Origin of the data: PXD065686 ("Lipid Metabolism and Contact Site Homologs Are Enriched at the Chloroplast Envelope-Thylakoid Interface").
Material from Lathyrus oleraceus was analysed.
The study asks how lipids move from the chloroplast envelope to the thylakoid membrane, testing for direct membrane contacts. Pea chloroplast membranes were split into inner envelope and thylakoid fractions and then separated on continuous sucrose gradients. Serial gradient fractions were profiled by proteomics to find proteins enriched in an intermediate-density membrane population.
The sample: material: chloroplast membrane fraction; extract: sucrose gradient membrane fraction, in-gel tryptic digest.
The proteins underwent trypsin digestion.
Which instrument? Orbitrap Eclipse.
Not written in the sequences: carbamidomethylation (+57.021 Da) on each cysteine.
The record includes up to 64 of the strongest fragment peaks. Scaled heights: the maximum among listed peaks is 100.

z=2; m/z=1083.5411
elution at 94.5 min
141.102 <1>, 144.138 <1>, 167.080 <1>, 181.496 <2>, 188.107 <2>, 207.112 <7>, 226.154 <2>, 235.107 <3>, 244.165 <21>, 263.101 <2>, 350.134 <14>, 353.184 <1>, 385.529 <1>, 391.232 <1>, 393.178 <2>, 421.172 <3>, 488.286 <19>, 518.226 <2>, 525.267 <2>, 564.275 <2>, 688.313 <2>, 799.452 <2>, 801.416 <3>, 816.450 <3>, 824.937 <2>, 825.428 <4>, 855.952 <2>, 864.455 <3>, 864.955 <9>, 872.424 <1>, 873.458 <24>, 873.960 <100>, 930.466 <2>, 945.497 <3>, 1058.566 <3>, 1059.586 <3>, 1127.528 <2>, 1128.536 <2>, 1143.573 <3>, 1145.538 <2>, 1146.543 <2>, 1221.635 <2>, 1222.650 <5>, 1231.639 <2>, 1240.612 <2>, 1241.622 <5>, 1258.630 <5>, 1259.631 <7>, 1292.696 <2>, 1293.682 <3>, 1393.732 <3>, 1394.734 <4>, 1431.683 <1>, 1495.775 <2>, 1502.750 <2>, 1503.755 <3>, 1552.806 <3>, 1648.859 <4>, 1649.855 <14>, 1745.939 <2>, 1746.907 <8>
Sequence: SFDAPPGTTAYIEQSIPFPK
P(correct): 99%
PTMs: none
Theoretical neutral mass: 2165.0681 Da
Share of listed intensity explained: 39%
Neutral mass: 2165.068 Da
Stretches of unproven order: S1-F2, P6-T8, Y11-I12, Q14-I16, P19-K20
Interpreted peaks: {"a2": 207.112, "y2-H2O": 226.154, "b2": 235.107, "y2": 244.165, "b3": 350.134, "PPGT internal": 353.184, "y3": 391.232, "a4": 393.178, "b4": 421.172, "y4": 488.286, "b5": 518.226, "PPGTTA internal": 525.267, "y7": 816.450, "y15(2+)": 824.937, "y16-H2O(2+)": 864.455, "y16-NH3(2+)": 864.955, "y16(2+)": 873.458, "y8": 945.497, "y10": 1221.635, "y11": 1292.696, "y12": 1393.732, "y12 M+1": 1394.734, "y15": 1648.859}